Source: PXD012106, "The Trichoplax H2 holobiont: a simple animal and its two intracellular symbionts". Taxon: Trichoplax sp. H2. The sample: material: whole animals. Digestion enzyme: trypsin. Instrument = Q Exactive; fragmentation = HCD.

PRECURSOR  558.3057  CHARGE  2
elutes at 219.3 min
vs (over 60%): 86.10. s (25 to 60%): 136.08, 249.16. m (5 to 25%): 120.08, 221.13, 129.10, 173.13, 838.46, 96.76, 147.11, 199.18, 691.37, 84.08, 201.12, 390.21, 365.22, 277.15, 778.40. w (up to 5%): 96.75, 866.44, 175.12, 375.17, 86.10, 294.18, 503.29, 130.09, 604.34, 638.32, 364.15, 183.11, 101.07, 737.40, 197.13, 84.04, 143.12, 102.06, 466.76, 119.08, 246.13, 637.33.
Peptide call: (-17.03)-QILSSTLTNR, high, 99%
Calculated monoisotopic mass: 1114.5982 Da; Precursor mass error: -1.2 ppm; Backbone bonds with an ion: 6 of 9; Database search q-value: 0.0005; Precursor neutral mass: 1114.597 Da; Residues whose order the peaks leave open: Q1-L3, T8-N9
Ion assignments: y1 175.12, y3 390.21, y4 503.29, y5 604.34, y6 691.37, y7 778.40, a1 84.04, a2 197.13, L/I immonium 86.10, Q immonium 101.07